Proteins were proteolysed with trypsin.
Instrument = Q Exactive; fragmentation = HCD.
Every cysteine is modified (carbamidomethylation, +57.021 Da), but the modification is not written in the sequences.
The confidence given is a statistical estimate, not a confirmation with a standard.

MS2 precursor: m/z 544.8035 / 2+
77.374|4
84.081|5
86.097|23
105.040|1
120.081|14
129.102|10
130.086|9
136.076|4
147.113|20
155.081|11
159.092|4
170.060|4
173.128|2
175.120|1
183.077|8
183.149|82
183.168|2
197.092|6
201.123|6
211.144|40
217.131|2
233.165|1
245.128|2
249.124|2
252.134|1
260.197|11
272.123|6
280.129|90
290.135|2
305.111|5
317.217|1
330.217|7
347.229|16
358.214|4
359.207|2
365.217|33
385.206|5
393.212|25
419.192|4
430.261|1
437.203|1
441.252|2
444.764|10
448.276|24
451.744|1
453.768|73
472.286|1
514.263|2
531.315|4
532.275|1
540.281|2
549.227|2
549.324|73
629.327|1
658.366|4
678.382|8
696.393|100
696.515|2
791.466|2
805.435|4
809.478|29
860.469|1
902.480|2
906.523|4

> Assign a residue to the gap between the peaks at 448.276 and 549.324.
For a gap of 101.048, the match is threonine (T), with residue mass 101.048.

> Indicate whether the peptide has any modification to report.
Yes, the peptide has cyclisation to pyroglutamate on the N-terminus.

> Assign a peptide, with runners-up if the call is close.
* [-17.0265]-QAPLFTTSLK (99%)

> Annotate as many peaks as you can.
- 147.113: y1
- 260.197: y2
- 347.229: y3
- 448.276: y4
- 549.324: y5
- 696.393: y6
- 809.478: y7
- 906.523: y8
- 453.768: y8(2+)
- 183.077: b2
- 280.129: b3
- 393.212: b4
- 540.281: b5
- 129.102: y1-H2O
- 130.086: y1-NH3
- 430.261: y4-H2O
- 531.315: y5-H2O
- 678.382: y6-H2O
- 791.466: y7-H2O
- 444.764: y8-H2O(2+)
- 155.081: a2
- 252.134: a3
- 365.217: a4
- 173.128: SL-CO internal
- 183.149: PL-CO internal
- 201.123: SL internal
- 211.144: PL internal
- 249.124: FT internal
- 272.123: TTS-H2O internal
- 290.135: TTS internal
- 358.214: PLF internal
- 437.203: FTTS internal
- 84.081: imm. K-NH3
- 86.097: imm. L/I
- 120.081: imm. F

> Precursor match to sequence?
The error is +1.0 ppm relative to the theoretical m/z of 544.8030.